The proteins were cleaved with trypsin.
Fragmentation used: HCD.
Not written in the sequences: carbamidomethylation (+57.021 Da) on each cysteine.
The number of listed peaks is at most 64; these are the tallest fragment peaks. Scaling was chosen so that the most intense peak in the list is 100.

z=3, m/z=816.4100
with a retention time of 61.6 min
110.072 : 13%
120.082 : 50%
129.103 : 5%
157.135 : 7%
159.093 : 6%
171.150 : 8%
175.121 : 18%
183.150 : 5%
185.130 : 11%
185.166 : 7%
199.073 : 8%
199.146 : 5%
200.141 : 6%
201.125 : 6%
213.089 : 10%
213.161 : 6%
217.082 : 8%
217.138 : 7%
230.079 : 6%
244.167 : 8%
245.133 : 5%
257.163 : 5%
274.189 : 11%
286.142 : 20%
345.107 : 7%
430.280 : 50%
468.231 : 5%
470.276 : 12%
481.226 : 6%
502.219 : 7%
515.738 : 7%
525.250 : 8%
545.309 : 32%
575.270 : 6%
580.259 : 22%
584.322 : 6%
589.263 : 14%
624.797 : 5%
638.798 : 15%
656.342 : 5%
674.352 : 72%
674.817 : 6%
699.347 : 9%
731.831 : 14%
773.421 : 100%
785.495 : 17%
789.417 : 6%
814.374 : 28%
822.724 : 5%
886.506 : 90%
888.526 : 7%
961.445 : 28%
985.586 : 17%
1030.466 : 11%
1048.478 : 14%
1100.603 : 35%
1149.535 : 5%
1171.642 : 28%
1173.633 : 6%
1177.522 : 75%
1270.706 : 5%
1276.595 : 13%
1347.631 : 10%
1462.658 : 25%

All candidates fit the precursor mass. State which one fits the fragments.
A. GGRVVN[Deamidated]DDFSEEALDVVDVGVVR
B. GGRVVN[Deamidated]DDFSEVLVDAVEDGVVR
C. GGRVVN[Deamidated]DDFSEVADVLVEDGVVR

Answer C: GGRVVN[Deamidated]DDFSEVADVLVEDGVVR. Matched b and y ions per candidate: 12 for A, 18 for B and 23 for C.

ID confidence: 0.99
Peak annotations: 120.082 [imm(F)] | 171.150 [internal VV-CO] | 175.121 [y1] | 185.166 [internal VL-CO] | 199.073 [internal SE-H2O] | 199.146 [internal VV] | 213.161 [internal VL] | 217.082 [internal SE] | 257.163 [y2-NH3] | 274.189 [y2] | 286.142 [internal VAD] | 430.280 [y4] | 470.276 [internal RVVN[Deamidated]] | 481.226 [b9^2] | 515.738 [b10-H2O^2] | 545.309 [y5] | 580.259 [b11-H2O^2] | 584.322 [b6] | 589.263 [b11^2] | 638.798 [b12^2] | 656.342 [y6-H2O] | 674.352 [y6] | 699.347 [b7] | 731.831 [b14^2] | 773.421 [y7] | 814.374 [b8] | 886.506 [y8] | 961.445 [b9] | 1030.466 [b10-H2O] | 1048.478 [b10] | 1100.603 [y10] | 1171.642 [y11] | 1177.522 [b11] | 1270.706 [y12] | 1276.595 [b12] | 1347.631 [b13] | 1462.658 [b14]